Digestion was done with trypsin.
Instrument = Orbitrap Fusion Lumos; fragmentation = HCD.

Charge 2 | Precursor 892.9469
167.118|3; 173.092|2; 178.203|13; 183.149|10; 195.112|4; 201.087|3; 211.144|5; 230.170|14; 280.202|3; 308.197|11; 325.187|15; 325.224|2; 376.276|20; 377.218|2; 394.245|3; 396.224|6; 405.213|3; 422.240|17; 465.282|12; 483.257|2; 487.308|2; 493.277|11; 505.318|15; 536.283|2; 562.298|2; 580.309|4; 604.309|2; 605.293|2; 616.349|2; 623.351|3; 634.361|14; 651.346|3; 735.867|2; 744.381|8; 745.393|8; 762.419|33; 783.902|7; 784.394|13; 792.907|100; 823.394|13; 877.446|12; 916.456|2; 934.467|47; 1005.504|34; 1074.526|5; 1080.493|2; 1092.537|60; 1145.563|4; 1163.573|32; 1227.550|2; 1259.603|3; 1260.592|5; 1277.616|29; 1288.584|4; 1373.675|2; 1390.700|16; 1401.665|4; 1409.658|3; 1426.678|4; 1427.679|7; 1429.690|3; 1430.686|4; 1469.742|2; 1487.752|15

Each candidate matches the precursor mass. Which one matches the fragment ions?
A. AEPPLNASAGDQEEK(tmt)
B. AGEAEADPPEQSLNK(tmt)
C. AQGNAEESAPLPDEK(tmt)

Selected: A, AEPPLNASAGDQEEK(tmt). Compare the matched b and y ions: 15 for A, 1 for B and 2 for C.

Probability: 0.99
Identified fragments:
m/z 167.118: int(PP-CO)
m/z 173.092: a2
m/z 183.149: int(PL-CO)
m/z 195.112: int(PP)
m/z 201.087: b2
m/z 211.144: int(PL)
m/z 230.170: cleaved tag
m/z 308.197: int(PPL)
m/z 325.187: int(PLN)
m/z 376.276: y1
m/z 396.224: int(PLNA)
m/z 422.240: int(PPLN)
m/z 483.257: int(PLNAS)
m/z 487.308: y2-H2O
m/z 493.277: int(PPLNA)
m/z 505.318: y2
m/z 580.309: int(PPLNAS)
m/z 604.309: b6-H2O
m/z 605.293: b6-NH3
m/z 616.349: y3-H2O
m/z 634.361: y3
m/z 735.867: y12-NH3++
m/z 744.381: y12++
m/z 745.393: y4-NH3
m/z 762.419: y4
m/z 783.902: y13-H2O++
m/z 784.394: y13-NH3++
m/z 792.907: y13++
m/z 877.446: y5
m/z 916.456: y6-H2O
m/z 934.467: y6
m/z 1005.504: y7
m/z 1074.526: y8-H2O
m/z 1092.537: y8
m/z 1145.563: y9-H2O
m/z 1163.573: y9
m/z 1259.603: y10-H2O
m/z 1260.592: y10-NH3
m/z 1277.616: y10
m/z 1373.675: y11-NH3
m/z 1390.700: y11
m/z 1469.742: y12-H2O
m/z 1487.752: y12